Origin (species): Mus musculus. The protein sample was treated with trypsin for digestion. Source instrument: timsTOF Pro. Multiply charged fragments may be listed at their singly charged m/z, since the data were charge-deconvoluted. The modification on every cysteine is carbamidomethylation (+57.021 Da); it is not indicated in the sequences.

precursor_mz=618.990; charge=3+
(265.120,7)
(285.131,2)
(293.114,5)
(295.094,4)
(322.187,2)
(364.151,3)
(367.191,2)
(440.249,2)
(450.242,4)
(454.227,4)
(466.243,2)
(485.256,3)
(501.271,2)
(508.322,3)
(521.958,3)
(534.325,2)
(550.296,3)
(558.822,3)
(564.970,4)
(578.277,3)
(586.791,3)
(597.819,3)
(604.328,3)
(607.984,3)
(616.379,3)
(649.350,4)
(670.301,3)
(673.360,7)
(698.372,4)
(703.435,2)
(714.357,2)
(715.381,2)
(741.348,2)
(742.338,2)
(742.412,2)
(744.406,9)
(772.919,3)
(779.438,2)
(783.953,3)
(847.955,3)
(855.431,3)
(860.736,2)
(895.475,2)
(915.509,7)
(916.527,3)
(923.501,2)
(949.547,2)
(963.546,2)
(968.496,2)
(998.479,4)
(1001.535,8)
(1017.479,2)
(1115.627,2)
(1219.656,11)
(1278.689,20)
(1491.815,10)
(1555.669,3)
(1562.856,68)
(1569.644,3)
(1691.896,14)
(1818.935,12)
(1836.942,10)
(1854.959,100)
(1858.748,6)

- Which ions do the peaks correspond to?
  673.360: y5 | 744.406: y6 +A | 1001.535: y9 +SGI | 501.271: y9^2 | 1491.815: y12 +K(+86.04)YL | 1562.856: y13 +A | 1691.896: y14 +E | 293.114: b2 +YE | 364.151: b3 +A | 578.277: b4 +K(+86.04) | 741.348: b5 +Y | 998.479: b8 +LSG | 772.919: y13-H2O^2 | 265.120: a2 | 1854.959: parent | 322.187: int(IAH)

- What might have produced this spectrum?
  YEAK(+86.04)YLSGIAHFLEK
Certainty: fairly high